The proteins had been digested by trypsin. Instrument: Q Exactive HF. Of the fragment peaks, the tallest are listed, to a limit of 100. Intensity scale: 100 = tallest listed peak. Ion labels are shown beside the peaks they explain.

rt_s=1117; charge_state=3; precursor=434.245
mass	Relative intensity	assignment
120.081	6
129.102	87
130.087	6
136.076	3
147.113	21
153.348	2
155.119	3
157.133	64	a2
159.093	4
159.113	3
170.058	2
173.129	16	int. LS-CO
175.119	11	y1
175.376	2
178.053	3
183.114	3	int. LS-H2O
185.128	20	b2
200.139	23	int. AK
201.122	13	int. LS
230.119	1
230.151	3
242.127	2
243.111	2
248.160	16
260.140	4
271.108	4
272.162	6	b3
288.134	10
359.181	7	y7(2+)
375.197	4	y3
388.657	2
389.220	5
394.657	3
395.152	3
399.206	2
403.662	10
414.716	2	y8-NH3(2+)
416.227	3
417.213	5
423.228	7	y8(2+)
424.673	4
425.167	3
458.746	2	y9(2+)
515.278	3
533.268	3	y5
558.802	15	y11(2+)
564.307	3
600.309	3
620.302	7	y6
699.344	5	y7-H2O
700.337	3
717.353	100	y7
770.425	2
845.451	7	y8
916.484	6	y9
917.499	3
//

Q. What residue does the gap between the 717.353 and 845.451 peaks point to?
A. Difference 128.098, in line with lysine (K) (residue mass 128.095).

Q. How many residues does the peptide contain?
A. Length: 13 residues.

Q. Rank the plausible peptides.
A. ALSLAKPSSAAER (0.99)

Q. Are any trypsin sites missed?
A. Count: 0.

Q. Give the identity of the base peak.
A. m/z 717.353 is identified as y7, representing the last 7 residues (PSSAAER), charge 1+.